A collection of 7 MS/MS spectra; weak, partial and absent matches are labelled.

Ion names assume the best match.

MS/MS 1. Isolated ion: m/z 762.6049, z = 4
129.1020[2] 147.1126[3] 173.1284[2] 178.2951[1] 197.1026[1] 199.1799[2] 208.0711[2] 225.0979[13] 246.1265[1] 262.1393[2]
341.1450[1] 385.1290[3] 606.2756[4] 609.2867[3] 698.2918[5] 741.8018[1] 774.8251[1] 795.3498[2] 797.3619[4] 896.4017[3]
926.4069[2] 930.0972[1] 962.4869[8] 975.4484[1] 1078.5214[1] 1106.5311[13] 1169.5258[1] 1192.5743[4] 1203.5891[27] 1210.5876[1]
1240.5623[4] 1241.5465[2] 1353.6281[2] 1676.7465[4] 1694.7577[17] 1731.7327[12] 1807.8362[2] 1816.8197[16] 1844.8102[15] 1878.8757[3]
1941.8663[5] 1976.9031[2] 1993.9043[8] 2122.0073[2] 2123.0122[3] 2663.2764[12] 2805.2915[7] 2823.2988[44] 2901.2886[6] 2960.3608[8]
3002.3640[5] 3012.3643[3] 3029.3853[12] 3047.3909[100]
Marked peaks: 147.1126 is y1+ +K; 262.1393 is y2+ +D; 609.2867 is y5+ +FAE; 795.3498 is y7+ +AD; 896.4017 is y8+ +T; 1106.5311 is y10+ +PL; 1203.5891 is y11+ +P; 1694.7577 is y15+; 1807.8362 is y16+ +I; 1878.8757 is y17+ +A; 1993.9043 is y18+ +D; 2122.0073 is y19+ +K; 2663.2764 is y24+; 2823.2988 is y25+ +C(cam); 2960.3608 is y26+ +H; 225.0979 is b2+ +SH; 385.1290 is b3+ +C(cam); 698.2918 is b6+ +IAE; 797.3619 is b7+ +V; 926.4069 is b8+ +E; 1169.5258 is b10+ +KD; 1240.5623 is b11+ +A; 1731.7327 is b15+; 1844.8102 is b16+ +L; 1941.8663 is b17+ +P; 2901.2886 is b26+; 129.1020 is y1-H2O+; 1676.7465 is y15-H2O+; 2805.2915 is y25-H2O+; 197.1026 is a2+; 1816.8197 is a16+; 3047.3909 is precursor+; 2123.0122 is y19+ isotope
Proposed sequence: SHC(cam)IAEVEKDAIPENLPPLTADFAEDK and a calcium ion in place of two protons (+37.947 Da), position not fixed by the fragments (0.90)
Species: Bos taurus

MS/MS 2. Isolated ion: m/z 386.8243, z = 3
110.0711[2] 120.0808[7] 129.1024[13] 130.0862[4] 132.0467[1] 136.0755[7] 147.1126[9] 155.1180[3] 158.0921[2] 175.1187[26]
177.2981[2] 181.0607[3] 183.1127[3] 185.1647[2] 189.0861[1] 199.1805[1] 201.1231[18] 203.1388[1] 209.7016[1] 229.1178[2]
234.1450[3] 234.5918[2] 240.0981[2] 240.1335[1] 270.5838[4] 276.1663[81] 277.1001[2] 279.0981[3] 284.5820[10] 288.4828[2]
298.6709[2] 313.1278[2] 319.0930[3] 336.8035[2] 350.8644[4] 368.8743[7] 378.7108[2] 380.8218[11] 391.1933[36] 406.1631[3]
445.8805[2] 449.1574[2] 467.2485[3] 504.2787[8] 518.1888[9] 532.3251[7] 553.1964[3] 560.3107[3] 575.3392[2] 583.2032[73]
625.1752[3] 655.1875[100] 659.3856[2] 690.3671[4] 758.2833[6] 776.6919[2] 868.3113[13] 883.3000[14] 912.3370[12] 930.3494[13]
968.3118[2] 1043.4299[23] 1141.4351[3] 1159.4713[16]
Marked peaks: 175.1187 is y1+ +R; 276.1663 is y2+ +T; 391.1933 is y3+ +D; 504.2787 is y4+ +I; 930.3494 is y8+; 1043.4299 is y9+ +L; 229.1178 is b2+ +DL; 655.1875 is b6+; 883.3000 is b8+ +ID; 158.0921 is y1-NH3+; 912.3370 is y8-H2O+; 201.1231 is a2+; 380.8218 is precursor-H2O+++
Proposed sequence: DLEGSDIDTR + a calcium ion in place of two protons (+37.947 Da) (site open) (0.90)
Species: Homo sapiens

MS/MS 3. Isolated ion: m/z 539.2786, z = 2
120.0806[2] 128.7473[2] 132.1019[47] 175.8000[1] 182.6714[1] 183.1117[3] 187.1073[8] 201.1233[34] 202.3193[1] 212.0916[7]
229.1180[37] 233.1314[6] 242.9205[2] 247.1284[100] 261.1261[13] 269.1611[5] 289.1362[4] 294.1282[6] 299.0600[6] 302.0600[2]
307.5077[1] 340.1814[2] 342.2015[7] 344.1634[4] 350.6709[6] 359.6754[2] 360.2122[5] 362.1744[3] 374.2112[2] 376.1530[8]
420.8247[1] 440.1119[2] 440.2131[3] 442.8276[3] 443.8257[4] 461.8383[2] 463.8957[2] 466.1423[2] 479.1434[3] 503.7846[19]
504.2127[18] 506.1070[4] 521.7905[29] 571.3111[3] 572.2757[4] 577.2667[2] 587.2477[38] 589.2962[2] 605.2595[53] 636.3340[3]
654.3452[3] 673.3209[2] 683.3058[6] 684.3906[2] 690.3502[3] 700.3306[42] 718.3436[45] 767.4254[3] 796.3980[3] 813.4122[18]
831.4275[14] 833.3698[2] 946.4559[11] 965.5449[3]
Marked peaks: 132.1019 is y1+ +L; 247.1284 is y2+ +D; 360.2122 is y3+ +L; 261.1261 is b2+ +M(ox)L; 376.1530 is b3+ +D; 504.2127 is b4+ +Q; 605.2595 is b5+ +T; 718.3436 is b6+ +L; 831.4275 is b7+ +L; 946.4559 is b8+ +D; 229.1180 is y2-H2O+; 342.2015 is y3-H2O+; 684.3906 is y6-H2O+; 440.2131 is b4-CH4SO+; 587.2477 is b5-H2O+; 654.3452 is b6-CH4SO+; 700.3306 is b6-H2O+; 767.4254 is b7-CH4SO+; 813.4122 is b7-H2O+; 233.1314 is a2+; 577.2667 is a5+; 690.3502 is a6+
Proposed sequence: M(ox)LDQTLLDL (0.99)
Mods: oxidation on M1
Formula: C46H80N10O17S
Intensity explained: 70%
Cleavages seen: 7 of 8
Species: Homo sapiens
Residues the ladder does not order: M1-L2

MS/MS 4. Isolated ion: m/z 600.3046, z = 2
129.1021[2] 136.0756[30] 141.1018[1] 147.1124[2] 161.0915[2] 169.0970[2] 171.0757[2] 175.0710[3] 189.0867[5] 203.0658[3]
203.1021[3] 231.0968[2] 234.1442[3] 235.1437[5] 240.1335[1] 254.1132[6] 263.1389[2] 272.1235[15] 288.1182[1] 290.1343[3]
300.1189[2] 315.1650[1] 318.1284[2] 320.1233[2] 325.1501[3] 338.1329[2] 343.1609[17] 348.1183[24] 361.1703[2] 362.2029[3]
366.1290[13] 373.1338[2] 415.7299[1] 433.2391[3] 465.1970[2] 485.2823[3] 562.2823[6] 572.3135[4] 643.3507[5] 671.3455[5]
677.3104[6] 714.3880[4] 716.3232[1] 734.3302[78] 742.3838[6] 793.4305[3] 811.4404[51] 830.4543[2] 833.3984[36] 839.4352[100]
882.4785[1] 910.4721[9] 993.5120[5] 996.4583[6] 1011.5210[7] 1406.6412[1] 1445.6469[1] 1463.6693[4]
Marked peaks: 485.2823 is y4+; 671.3455 is y6+ +AS(fo); 742.3838 is y7+ +A; 839.4352 is y8+ +P; 910.4721 is y9+ +A; 1011.5210 is y10+ +T; 189.0867 is b2+ +TS; 290.1343 is b3+ +T; 361.1703 is b4+ +A; 993.5120 is y10-H2O+; 171.0757 is b2-H2O+; 272.1235 is b3-H2O+; 343.1609 is b4-H2O+; 161.0915 is a2+; 240.1335 is internal APA
Proposed sequence: TSTAPAAS(fo)PNVR (0.30); or another sequence or form (0.70)

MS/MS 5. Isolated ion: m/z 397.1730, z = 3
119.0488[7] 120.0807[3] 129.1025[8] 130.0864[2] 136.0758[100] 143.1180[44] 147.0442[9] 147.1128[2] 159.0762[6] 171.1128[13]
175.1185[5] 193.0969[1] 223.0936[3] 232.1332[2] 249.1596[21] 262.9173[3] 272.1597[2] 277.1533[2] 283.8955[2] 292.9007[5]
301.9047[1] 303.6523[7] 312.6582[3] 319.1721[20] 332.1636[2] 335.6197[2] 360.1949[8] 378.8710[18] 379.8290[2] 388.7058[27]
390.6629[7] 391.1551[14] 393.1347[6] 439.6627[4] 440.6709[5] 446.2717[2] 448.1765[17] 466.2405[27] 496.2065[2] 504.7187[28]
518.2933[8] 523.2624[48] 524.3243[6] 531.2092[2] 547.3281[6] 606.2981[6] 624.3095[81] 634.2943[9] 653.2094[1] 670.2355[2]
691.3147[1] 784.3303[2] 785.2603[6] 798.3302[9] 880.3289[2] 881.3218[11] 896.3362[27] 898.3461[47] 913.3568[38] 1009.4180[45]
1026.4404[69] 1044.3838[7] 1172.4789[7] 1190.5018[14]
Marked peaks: no assignments
Proposed sequence: unknown

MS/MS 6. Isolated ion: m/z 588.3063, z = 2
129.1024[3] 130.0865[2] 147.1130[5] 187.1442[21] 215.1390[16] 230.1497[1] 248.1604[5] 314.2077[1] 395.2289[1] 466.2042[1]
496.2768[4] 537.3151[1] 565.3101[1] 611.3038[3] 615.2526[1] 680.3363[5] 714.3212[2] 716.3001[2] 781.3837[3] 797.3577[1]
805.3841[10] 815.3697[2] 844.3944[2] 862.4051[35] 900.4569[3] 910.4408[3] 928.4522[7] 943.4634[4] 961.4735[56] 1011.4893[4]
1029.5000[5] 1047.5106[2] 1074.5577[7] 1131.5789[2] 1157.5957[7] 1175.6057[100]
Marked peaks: 147.1130 is y1+ +K; 248.1604 is y2+ +T; 805.3841 is y7+; 1047.5106 is y9+ +EL; 714.3212 is b6+; 928.4522 is b8+ +LT; 1029.5000 is b9+ +T; 129.1024 is y1-H2O+; 130.0865 is y1-NH3+; 900.4569 is y8-H2O+; 910.4408 is b8-H2O+; 1011.4893 is b9-H2O+; 230.1497 is a2+; 1175.6057 is precursor+
Proposed sequence: KELS(-h2o)C(cam)NLTTK (0.30); or another sequence or form (0.70)

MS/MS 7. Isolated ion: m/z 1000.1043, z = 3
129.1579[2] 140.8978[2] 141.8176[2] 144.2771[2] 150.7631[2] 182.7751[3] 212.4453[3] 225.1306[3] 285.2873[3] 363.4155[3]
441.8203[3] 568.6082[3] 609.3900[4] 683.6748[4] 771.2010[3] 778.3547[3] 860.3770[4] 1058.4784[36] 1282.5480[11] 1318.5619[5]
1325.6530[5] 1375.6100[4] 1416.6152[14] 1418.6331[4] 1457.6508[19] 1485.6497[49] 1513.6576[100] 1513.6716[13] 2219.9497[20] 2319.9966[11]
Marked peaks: 860.3770 is y7+; 1058.4784 is y9+ +PT; 1416.6152 is y12+ +PC(cam)T; 1513.6576 is y13+ +P; 2219.9497 is y20+; 1282.5480 is y23++ +DQT; 1485.6497 is b14+; 1457.6508 is a14+
Proposed sequence: YSLADQTSGDQSPLPPC(cam)TPTPPC(cam)AEMR plus a sodium ion in place of a proton (+21.982 Da), site not determined (0.40); or another sequence or form (0.60)

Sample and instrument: Sample from Homo sapiens. The digesting enzyme was trypsin. Instrument used: Orbitrap Fusion Lumos. Note that fragments of known charge are reported as if singly charged.